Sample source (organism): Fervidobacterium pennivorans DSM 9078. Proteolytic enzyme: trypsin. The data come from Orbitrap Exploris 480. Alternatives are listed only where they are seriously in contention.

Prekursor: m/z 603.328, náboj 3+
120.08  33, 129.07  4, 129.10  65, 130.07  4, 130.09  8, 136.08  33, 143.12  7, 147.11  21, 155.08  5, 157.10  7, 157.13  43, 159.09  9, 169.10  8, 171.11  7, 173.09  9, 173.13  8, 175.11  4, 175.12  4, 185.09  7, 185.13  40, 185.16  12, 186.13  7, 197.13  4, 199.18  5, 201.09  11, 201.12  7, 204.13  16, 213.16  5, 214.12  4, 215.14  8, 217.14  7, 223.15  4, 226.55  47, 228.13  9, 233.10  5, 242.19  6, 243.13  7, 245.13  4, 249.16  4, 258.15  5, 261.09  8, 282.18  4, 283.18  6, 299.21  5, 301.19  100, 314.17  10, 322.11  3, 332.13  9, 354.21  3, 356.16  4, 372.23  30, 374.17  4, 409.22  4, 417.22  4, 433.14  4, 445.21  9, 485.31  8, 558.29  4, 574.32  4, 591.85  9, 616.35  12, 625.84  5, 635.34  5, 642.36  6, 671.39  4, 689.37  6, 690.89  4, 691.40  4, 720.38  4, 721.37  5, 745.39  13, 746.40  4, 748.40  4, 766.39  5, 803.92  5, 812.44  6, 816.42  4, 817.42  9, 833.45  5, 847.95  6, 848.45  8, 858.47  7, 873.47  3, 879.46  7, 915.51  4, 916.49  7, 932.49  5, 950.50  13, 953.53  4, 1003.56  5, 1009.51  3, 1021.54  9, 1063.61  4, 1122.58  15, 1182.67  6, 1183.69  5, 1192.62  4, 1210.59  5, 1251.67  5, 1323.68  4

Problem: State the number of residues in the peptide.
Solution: Peptide length = 16 residues.

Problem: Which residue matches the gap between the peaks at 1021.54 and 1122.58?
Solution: The residue matching the gap of 101.04 is threonine (T), residue mass 101.05.

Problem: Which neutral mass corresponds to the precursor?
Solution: 1806.962 Da, from (m/z − 1.00728) × 3.

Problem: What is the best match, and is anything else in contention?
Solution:
1) IAEMIKTYLEMIAPGK 0.99

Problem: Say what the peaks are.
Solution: {"147.11": "y1", "204.13": "y2", "301.19": "y3", "372.23": "y4", "485.31": "y5", "616.35": "y6", "745.39": "y7", "858.47": "y8", "1021.54": "y9", "1122.58": "y10", "625.84": "y11^2", "812.44": "y14^2", "847.95": "y15^2", "185.13": "b2", "314.17": "b3", "445.21": "b4", "558.29": "b5", "950.50": "b8", "1192.62": "b10", "1323.68": "b11", "129.10": "y1-H2O", "130.09": "y1-NH3", "186.13": "y2-H2O", "283.18": "y3-H2O", "354.21": "y4-H2O", "803.92": "y14-NH3^2", "932.49": "b8-H2O", "157.13": "a2", "417.22": "a4", "155.08": "int. PG", "169.10": "int. AP", "173.09": "int. AE-CO", "201.09": "int. AE", "215.14": "int. LE-CO", "217.14": "int. MI-CO", "233.10": "int. EM-CO", "242.19": "int. IK", "243.13": "int. LE", "245.13": "int. MI", "261.09": "int. EM", "282.18": "int. IAP", "332.13": "int. AEM", "356.16": "int. EMI-H2O", "374.17": "int. EMI", "136.08": "imm. Y", "848.45": "y15^2 isotope"}

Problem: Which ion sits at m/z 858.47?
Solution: Assignment for m/z 858.47: y8, i.e. the last 8 residues (LEMIAPGK), charge 1+.